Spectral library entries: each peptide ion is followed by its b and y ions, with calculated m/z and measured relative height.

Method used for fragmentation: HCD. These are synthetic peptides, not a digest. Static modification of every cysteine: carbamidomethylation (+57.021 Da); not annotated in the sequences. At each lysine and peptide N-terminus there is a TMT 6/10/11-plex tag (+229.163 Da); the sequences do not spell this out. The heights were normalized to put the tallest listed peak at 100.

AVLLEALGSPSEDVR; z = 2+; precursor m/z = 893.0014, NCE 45
mz:175.1190 ab:50.0 <y1>
mz:274.1874 ab:100.0 <y2>
mz:301.2073 ab:87.0 <b1>
mz:389.2143 ab:5.0 <y3>
mz:400.2757 ab:65.0 <b2>
mz:513.3598 ab:44.0 <b3>
mz:626.4438 ab:18.0 <b4>
mz:702.3417 ab:4.0 <y6>
mz:755.4865 ab:21.0 <b5>
mz:826.5236 ab:10.0 <b6>
mz:846.3952 ab:2.0 <y8>
mz:939.6076 ab:1.0 <b7>
mz:959.4792 ab:1.0 <y9>
mz:1030.5164 ab:3.0 <y10>

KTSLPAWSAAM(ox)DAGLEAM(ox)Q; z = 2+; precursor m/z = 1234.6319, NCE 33
mz:147.0764 ab:11.0 <y1>
mz:294.1118 ab:43.0 <y2>
mz:365.1489 ab:22.0 <y3>
mz:494.1915 ab:7.0 <y4>
mz:587.4281 ab:24.0 <b1>
mz:607.2756 ab:6.0 <y5>
mz:664.2971 ab:9.0 <y6>
mz:688.4758 ab:10.0 <b2>
mz:700.9188 ab:22.0 <b9++>
mz:735.3342 ab:4.0 <y7>
mz:736.4373 ab:45.0 <b10++>
mz:775.5078 ab:26.0 <b3>
mz:809.9550 ab:17.0 <b11++>
mz:850.3611 ab:3.0 <y8>
mz:867.4684 ab:59.0 <b12++>
mz:888.5919 ab:100.0 <b4>
mz:902.9870 ab:32.0 <b13++>
mz:931.4977 ab:57.0 <b14++>
mz:988.0398 ab:26.0 <b15++>
mz:1052.5610 ab:38.0 <b16++>
mz:1056.6818 ab:29.0 <b6>
mz:1088.0796 ab:17.0 <b17++>
mz:1161.5973 ab:9.0 <b18++>
mz:1242.7611 ab:30.0 <b7>
mz:1329.7931 ab:22.0 <b8>
mz:1400.8302 ab:20.0 <b9>
mz:1471.8673 ab:16.0 <b10>
mz:1733.9297 ab:5.0 <b12>

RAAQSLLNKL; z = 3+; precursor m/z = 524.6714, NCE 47
mz:132.1019 ab:5.0 <y1>
mz:193.6393 ab:26.0 <b1++>
mz:229.1579 ab:8.0 <b2++>
mz:264.6764 ab:17.0 <b3++>
mz:328.7057 ab:46.0 <b4++>
mz:372.2217 ab:100.0 <b5++>
mz:386.2713 ab:25.0 <b1>
mz:428.7637 ab:40.0 <b6++>
mz:457.3084 ab:7.0 <b2>
mz:485.3058 ab:14.0 <b7++>
mz:489.3598 ab:46.0 <y2>
mz:528.3455 ab:35.0 <b3>
mz:542.3273 ab:13.0 <b8++>
mz:603.4027 ab:77.0 <y3>
mz:656.4041 ab:17.0 <b4>
mz:716.4868 ab:36.0 <y4>
mz:743.4362 ab:30.0 <b5>
mz:856.5202 ab:16.0 <b6>
mz:916.6029 ab:2.0 <y6>
mz:969.6043 ab:5.0 <b7>
mz:1083.6472 ab:9.0 <b8>

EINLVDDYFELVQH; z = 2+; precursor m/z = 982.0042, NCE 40
mz:156.0768 ab:89.0 <y1>
mz:284.1353 ab:9.0 <y2>
mz:359.2128 ab:46.0 <b1>
mz:383.2037 ab:4.0 <y3>
mz:472.2969 ab:24.0 <b2>
mz:586.3398 ab:74.0 <b3>
mz:699.4238 ab:83.0 <b4>
mz:798.4922 ab:35.0 <b5>
mz:913.5192 ab:26.0 <b6>
mz:1028.5461 ab:100.0 <b7>
mz:1191.6095 ab:27.0 <b8>
mz:1338.6779 ab:6.0 <b9>
mz:1467.7205 ab:7.0 <b10>